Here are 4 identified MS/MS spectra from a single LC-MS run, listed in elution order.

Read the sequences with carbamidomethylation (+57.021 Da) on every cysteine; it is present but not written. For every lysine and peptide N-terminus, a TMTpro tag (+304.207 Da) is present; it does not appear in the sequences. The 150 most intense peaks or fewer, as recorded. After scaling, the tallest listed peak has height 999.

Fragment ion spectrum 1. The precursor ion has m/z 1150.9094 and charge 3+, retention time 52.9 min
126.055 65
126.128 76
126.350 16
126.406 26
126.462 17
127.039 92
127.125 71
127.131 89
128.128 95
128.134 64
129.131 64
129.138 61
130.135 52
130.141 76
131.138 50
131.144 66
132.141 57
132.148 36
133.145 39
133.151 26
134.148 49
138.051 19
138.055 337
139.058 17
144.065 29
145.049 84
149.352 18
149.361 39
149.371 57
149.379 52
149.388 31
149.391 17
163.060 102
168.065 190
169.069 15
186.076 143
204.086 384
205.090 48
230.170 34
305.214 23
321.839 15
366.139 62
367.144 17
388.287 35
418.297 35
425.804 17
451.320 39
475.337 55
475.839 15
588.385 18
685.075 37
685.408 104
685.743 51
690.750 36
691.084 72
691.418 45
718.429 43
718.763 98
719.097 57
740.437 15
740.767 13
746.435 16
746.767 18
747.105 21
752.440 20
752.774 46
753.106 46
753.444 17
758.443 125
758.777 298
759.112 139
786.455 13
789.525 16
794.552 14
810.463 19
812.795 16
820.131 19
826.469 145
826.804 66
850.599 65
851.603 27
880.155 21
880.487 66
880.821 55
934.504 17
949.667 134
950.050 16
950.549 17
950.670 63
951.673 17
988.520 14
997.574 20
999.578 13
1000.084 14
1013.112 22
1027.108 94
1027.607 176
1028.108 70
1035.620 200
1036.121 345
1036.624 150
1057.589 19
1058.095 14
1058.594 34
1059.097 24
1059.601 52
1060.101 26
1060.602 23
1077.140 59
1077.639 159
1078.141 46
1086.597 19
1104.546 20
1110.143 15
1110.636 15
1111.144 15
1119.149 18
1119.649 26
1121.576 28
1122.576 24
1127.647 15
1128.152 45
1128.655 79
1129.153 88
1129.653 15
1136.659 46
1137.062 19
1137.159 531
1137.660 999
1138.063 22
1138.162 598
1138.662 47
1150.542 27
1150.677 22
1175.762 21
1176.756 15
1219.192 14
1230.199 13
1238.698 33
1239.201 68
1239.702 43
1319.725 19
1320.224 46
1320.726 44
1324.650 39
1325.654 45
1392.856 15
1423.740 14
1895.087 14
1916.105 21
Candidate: LKVPESENN[Glycan:HexNAc2Hex6]K with an M+2 precursor
Confidence: good
Alternatives: n/a
Monoisotopic mass: 3447.7059 Da
Matched intensity: 68%
Cleavages seen: 5 of 9
Source protein: Transport and Golgi organization protein 1 homolog (MIA3, Q5JRA6)
Protein positions: 238-247
Species: Homo sapiens
Assignments: 1137.660 -> Y1^2+ 13C, 1138.162 -> Y1^2+ 13C2, 1137.159 -> Y1^2+, 204.086 -> ox HexNAc, 1036.121 -> Y0^2+ 13C, 138.055 -> ox HexNAc fragment, 758.777 -> Y1^3+ 13C, 1035.620 -> Y0^2+, 168.065 -> ox HexNAc-2H2O, 1036.624 -> Y0^2+ 13C2, 186.076 -> ox HexNAc-H2O, 759.112 -> Y1^3+ 13C2, 949.667 -> b3, 758.443 -> Y1^3+, 128.128 -> reporter ion, 127.131 -> reporter ion, 130.141 -> reporter ion, 126.128 -> reporter ion, 691.084 -> Y0^3+ 13C, 127.125 -> reporter ion, 1239.201 -> Y2^2+ 13C, 131.144 -> reporter ion, 880.487 -> Y3^3+ 13C, 850.599 -> b2, 128.134 -> reporter ion, 129.131 -> reporter ion, 950.670 -> b3 13C, 366.139 -> ox HexHexNAc, 129.138 -> reporter ion, 132.141 -> reporter ion, 880.821 -> Y3^3+ 13C2, 475.337 -> b3^2+, 130.135 -> reporter ion, 131.138 -> reporter ion, 134.148 -> reporter ion, 205.090 -> ox HexNAc 13C, 1138.662 -> Y1^2+ 13C3, 1320.224 -> Y3^2+ 13C, 691.418 -> Y0^3+ 13C2, 1320.726 -> Y3^2+ 13C2, 1239.702 -> Y2^2+ 13C2, 451.320 -> y1, 133.145 -> reporter ion, 690.750 -> Y0^3+, 132.148 -> reporter ion, 418.297 -> b1, 1238.698 -> Y2^2+, 144.065 -> ox HexNAc fragment, 1121.576 -> y7, 851.603 -> b2 13C, 133.151 -> reporter ion, 1122.576 -> y7 13C, 305.214 -> cleaved tag, 1175.762 -> b5, 880.155 -> Y3^3+, 1104.546 -> y7-NH3, 1319.725 -> Y3^2+, 810.463 -> b9^2+, 588.385 -> b5^2+, 951.673 -> b3 13C2, 139.058 -> ox HexNAc fragment 13C, 425.804 -> b2^2+, 367.144 -> ox HexHexNAc 13C, 1176.756 -> b5 13C, 475.839 -> b3^2+ 13C, 169.069 -> ox HexNAc-2H2O 13C

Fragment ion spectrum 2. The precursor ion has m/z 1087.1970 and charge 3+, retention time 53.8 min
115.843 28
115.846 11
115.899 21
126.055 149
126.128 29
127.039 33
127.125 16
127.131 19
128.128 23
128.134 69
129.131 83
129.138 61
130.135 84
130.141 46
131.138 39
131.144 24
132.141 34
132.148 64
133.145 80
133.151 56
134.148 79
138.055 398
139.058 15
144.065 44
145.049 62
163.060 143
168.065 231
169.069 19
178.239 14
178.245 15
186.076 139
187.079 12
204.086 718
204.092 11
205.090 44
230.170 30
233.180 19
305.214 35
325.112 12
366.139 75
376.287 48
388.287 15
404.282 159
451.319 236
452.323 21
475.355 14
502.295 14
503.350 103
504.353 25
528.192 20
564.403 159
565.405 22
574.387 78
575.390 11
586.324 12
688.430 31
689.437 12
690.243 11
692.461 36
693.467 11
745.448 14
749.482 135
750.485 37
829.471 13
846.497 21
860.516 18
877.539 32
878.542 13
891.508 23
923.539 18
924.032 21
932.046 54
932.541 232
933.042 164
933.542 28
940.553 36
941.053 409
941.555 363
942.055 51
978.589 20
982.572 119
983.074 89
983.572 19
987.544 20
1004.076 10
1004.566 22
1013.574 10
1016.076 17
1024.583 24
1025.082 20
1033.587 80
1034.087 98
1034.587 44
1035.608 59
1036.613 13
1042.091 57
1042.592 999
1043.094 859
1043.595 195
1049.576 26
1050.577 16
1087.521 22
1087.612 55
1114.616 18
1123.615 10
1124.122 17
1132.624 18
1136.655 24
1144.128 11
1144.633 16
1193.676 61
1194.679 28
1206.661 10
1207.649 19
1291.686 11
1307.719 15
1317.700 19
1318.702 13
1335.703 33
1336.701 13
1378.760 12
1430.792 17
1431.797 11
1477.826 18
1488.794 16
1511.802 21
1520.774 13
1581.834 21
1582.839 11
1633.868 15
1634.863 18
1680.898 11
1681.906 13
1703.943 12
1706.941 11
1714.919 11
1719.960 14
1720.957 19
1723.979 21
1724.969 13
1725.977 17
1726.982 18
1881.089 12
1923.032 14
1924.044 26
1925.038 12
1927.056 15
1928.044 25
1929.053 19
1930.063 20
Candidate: VVAN[Glycan:HexNAc2Hex6]GTGTQGQLK
Confidence: good
Alternatives: n/a
Monoisotopic mass: 3258.5733 Da
Matched intensity: 75%
Cleavages seen: 12 of 12
Source protein: Beta-glucuronidase (GUSB, P08236)
Protein positions: 269-281
Species: Homo sapiens
Assignments: 1042.592 -> Y1^2+, 1043.094 -> Y1^2+ 13C, 204.086 -> ox HexNAc, 941.053 -> Y0^2+, 138.055 -> ox HexNAc fragment, 941.555 -> Y0^2+ 13C, 451.319 -> y1, 168.065 -> ox HexNAc-2H2O, 1043.595 -> Y1^2+ 13C2, 564.403 -> y2, 404.282 -> b1, 186.076 -> ox HexNAc-H2O, 749.482 -> y4, 503.350 -> b2, 130.135 -> reporter ion, 129.131 -> reporter ion, 133.145 -> reporter ion, 134.148 -> reporter ion, 574.387 -> b3, 366.139 -> ox HexHexNAc, 128.134 -> reporter ion, 132.148 -> reporter ion, 1193.676 -> y9, 129.138 -> reporter ion, 1035.608 -> y7, 133.151 -> reporter ion, 942.055 -> Y0^2+ 13C2, 376.287 -> a1, 130.141 -> reporter ion, 205.090 -> ox HexNAc 13C, 144.065 -> ox HexNAc fragment, 131.138 -> reporter ion, 750.485 -> y4 13C, 692.461 -> y3, 305.214 -> cleaved tag, 132.141 -> reporter ion, 877.539 -> y5, 688.430 -> b4, 126.128 -> reporter ion, 1194.679 -> y9 13C, 504.353 -> b2 13C, 1136.655 -> y8, 131.144 -> reporter ion, 128.128 -> reporter ion, 565.405 -> y2 13C, 1004.566 -> b8, 846.497 -> b6, 452.323 -> y1 13C, 987.544 -> b8-NH3, 528.192 -> ox Hex2HexNAc, 978.589 -> y6, 1317.700 -> b11, 127.131 -> reporter ion, 169.069 -> ox HexNAc-2H2O 13C, 1132.624 -> b9, 860.516 -> y5-NH3, 1477.826 -> y12, 1114.616 -> b9-H2O, 1430.792 -> b12, 1144.633 -> Y2^2+ 13C, 127.125 -> reporter ion, 1307.719 -> y10, 139.058 -> ox HexNAc fragment 13C, 475.355 -> a2, 745.448 -> b5, 1036.613 -> y7 13C, 878.542 -> y5 13C, 829.471 -> b6-NH3, 1318.702 -> b11 13C, 1378.760 -> y11, 689.437 -> b4 13C, 187.079 -> ox HexNAc-H2O 13C, 1881.089 -> Y0, 1431.797 -> b12 13C, 1144.128 -> Y2^2+, 693.467 -> y3 13C, 575.390 -> b3 13C

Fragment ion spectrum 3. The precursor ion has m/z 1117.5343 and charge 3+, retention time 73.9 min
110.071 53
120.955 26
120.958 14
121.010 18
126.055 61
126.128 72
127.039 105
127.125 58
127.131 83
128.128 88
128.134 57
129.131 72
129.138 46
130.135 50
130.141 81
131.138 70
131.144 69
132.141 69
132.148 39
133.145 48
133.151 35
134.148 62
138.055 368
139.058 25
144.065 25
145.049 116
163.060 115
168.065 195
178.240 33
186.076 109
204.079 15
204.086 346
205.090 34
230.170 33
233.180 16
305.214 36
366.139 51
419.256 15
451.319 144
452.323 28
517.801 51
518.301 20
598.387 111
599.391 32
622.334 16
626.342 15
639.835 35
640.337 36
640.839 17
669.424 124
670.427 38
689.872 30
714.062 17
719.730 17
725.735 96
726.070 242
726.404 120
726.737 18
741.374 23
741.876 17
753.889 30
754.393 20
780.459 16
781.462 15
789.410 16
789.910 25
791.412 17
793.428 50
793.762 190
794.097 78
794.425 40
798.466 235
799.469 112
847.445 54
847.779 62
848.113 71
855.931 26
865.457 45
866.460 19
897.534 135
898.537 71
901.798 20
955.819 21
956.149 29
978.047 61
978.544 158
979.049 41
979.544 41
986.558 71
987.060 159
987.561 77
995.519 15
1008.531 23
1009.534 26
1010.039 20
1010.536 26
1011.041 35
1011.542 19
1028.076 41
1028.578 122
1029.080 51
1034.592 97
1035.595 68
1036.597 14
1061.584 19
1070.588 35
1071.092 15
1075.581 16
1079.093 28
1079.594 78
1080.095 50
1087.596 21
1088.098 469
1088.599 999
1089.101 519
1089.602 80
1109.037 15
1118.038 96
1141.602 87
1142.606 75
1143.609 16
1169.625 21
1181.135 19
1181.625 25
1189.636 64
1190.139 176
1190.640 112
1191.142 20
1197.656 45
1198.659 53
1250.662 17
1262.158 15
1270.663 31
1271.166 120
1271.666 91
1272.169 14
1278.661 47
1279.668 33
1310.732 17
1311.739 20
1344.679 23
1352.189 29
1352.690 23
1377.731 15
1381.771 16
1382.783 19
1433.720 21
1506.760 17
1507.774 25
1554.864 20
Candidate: N[Glycan:HexNAc2Hex6]ATALYHVEAFK
Confidence: good
Alternatives: n/a
Monoisotopic mass: 3349.5832 Da
Matched intensity: 70%
Cleavages seen: 10 of 11
Source protein: Multiple inositol polyphosphate phosphatase 1 (MINPP1, Q9UNW1)
Protein positions: 242-253
Species: Homo sapiens
Assignments: 1088.599 -> Y1^2+ 13C, 1089.101 -> Y1^2+ 13C2, 1088.098 -> Y1^2+, 138.055 -> ox HexNAc fragment, 204.086 -> ox HexNAc, 726.070 -> Y1^3+ 13C, 798.466 -> y4, 168.065 -> ox HexNAc-2H2O, 1190.139 -> Y2^2+ 13C, 987.060 -> Y0^2+ 13C, 451.319 -> y1, 897.534 -> y5, 669.424 -> y3, 726.404 -> Y1^3+ 13C2, 799.469 -> y4 13C, 1190.640 -> Y2^2+ 13C2, 598.387 -> y2, 186.076 -> ox HexNAc-H2O, 1034.592 -> y6, 725.735 -> Y1^3+, 128.128 -> reporter ion, 127.131 -> reporter ion, 130.141 -> reporter ion, 1089.602 -> Y1^2+ 13C3, 987.561 -> Y0^2+ 13C2, 126.128 -> reporter ion, 129.131 -> reporter ion, 898.537 -> y5 13C, 986.558 -> Y0^2+, 848.113 -> Y3^3+ 13C2, 131.138 -> reporter ion, 131.144 -> reporter ion, 132.141 -> reporter ion, 1035.595 -> y6 13C, 1189.636 -> Y2^2+, 134.148 -> reporter ion, 847.779 -> Y3^3+ 13C, 127.125 -> reporter ion, 128.134 -> reporter ion, 847.445 -> Y3^3+, 110.071 -> H immonium, 1198.659 -> y7 13C, 366.139 -> ox HexHexNAc, 517.801 -> y6^2+, 793.428 -> Y2^3+, 130.135 -> reporter ion, 133.145 -> reporter ion, 129.138 -> reporter ion, 1197.656 -> y7, 132.148 -> reporter ion, 670.427 -> y3 13C, 305.214 -> cleaved tag, 133.151 -> reporter ion, 205.090 -> ox HexNAc 13C, 599.391 -> y2 13C, 1270.663 -> Y3^2+, 452.323 -> y1 13C, 144.065 -> ox HexNAc fragment, 139.058 -> ox HexNAc fragment 13C, 1191.142 -> Y2^2+ 13C3, 518.301 -> y6^2+ 13C, 1311.739 -> y8 13C, 1382.783 -> y9 13C, 726.737 -> Y1^3+ 13C3, 1310.732 -> y8, 1075.581 -> b7, 780.459 -> y4-H2O, 1381.771 -> y9, 781.462 -> y4-H2O 13C, 419.256 -> b1, 1036.597 -> y6 13C2

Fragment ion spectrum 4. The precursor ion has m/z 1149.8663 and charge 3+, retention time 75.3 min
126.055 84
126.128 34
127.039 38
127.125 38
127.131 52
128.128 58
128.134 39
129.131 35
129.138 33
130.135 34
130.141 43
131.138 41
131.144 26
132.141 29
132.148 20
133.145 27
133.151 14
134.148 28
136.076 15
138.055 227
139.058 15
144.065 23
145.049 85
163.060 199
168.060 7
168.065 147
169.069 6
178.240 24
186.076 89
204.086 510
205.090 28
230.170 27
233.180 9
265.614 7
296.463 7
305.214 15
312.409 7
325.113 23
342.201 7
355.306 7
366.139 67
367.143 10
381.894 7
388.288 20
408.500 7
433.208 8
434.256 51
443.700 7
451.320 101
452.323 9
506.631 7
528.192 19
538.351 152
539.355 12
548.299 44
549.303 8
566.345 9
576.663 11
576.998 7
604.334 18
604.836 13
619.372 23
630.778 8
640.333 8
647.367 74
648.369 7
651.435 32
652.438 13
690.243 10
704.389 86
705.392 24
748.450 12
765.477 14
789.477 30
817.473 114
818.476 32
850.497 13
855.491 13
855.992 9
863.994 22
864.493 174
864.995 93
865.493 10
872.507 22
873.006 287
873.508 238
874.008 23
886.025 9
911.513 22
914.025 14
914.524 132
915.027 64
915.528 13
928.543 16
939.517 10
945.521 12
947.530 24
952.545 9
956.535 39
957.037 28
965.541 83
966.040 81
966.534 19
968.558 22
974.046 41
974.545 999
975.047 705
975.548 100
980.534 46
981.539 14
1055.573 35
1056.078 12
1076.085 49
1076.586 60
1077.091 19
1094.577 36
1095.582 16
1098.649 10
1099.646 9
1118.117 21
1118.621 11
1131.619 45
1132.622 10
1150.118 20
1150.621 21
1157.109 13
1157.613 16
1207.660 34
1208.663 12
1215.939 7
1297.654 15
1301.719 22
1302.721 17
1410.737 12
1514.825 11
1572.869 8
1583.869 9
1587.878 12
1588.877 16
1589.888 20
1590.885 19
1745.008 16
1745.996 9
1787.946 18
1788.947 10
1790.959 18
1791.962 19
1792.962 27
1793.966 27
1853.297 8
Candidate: ENVGIYN[Glycan:HexNAc2Hex8]LSK
Confidence: good
Alternatives: n/a
Monoisotopic mass: 3446.5830 Da
Matched intensity: 72%
Cleavages seen: 9 of 9
Assignments: 974.545 -> Y1^2+, 975.047 -> Y1^2+ 13C, 204.086 -> ox HexNAc, 873.006 -> Y0^2+, 873.508 -> Y0^2+ 13C, 138.055 -> ox HexNAc fragment, 538.351 -> y2, 168.065 -> ox HexNAc-2H2O, 817.473 -> b5, 451.320 -> y1, 975.548 -> Y1^2+ 13C2, 186.076 -> ox HexNAc-H2O, 704.389 -> b4, 647.367 -> b3, 366.139 -> ox HexHexNAc, 1076.586 -> Y2^2+ 13C, 128.128 -> reporter ion, 127.131 -> reporter ion, 434.256 -> b1, 1076.085 -> Y2^2+, 980.534 -> b6, 548.299 -> b2, 130.141 -> reporter ion, 131.138 -> reporter ion, 128.134 -> reporter ion, 127.125 -> reporter ion, 1094.577 -> b7, 129.131 -> reporter ion, 130.135 -> reporter ion, 126.128 -> reporter ion, 1207.660 -> b8, 129.138 -> reporter ion, 651.435 -> y3, 818.476 -> b5 13C, 789.477 -> a5, 132.141 -> reporter ion, 205.090 -> ox HexNAc 13C, 134.148 -> reporter ion, 133.145 -> reporter ion, 131.144 -> reporter ion, 705.392 -> b4 13C, 619.372 -> a3, 144.065 -> ox HexNAc fragment, 874.008 -> Y0^2+ 13C2, 911.513 -> y5-NH3, 132.148 -> reporter ion, 1077.091 -> Y2^2+ 13C2, 528.192 -> ox Hex2HexNAc, 928.543 -> y5, 1157.613 -> Y3^2+ 13C, 1745.008 -> Y0, 1095.582 -> b7 13C, 136.076 -> Y immonium, 305.214 -> cleaved tag, 139.058 -> ox HexNAc fragment 13C, 133.151 -> reporter ion, 765.477 -> y4, 981.539 -> b6 13C, 652.438 -> y3 13C, 1157.109 -> Y3^2+, 1208.663 -> b8 13C, 748.450 -> y4-NH3, 539.355 -> y2 13C, 367.143 -> ox HexHexNAc 13C, 452.323 -> y1 13C, 1745.996 -> Y0 13C, 952.545 -> a6, 549.303 -> b2 13C, 648.369 -> b3 13C, 169.069 -> ox HexNAc-2H2O 13C

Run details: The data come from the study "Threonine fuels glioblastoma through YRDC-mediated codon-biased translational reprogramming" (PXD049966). Taxon: Homo sapiens. Sample conditions: strain: GSC456; material: glioblastoma stem cells; health: glioblastoma; fraction: 04. The enzyme used for digestion was trypsin. Spectra from Orbitrap Fusion Lumos, fragmentation method HCD.